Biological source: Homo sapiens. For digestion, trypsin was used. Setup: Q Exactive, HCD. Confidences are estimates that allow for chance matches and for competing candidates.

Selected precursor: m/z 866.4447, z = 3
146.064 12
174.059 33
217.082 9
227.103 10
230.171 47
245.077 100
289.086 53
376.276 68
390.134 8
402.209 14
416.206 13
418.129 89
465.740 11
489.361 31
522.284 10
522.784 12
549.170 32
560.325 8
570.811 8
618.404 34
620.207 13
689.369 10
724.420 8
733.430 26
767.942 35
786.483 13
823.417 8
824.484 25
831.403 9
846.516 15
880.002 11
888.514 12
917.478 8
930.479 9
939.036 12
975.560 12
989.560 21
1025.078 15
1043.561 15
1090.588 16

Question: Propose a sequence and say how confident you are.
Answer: [Acetyl]-MDEMATTQISK[TMT6plex]DELDELK[TMT6plex]
Posterior probability: 0.99

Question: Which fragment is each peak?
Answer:
a1 146.06
b1 174.06
internal DE-28 217.08
intact tag 230.17
internal DE 245.08
b2 289.09
y1 376.28
a3 390.13
b3 418.13
y2 489.36
b4 549.17
internal SK[TMT6plex]D 560.33
y3 618.40
b5 620.21
internal SK[TMT6plex]DE 689.37
y8(2+) 724.42
y4 733.43
y9(2+) 767.94
y10(2+) 824.48
y5 846.52
y11-17(2+) 880.00
y11(2+) 888.51
y12(2+) 939.04
y6 975.56
y13(2+) 989.56
y14(2+) 1025.08
y7 1090.59

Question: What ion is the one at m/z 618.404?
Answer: m/z 618.404 = y3; the last 3 residues (ELK), charge 1+.

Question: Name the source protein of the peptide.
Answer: Plastin-3 (PLS3, P13797), residues 1 to 18.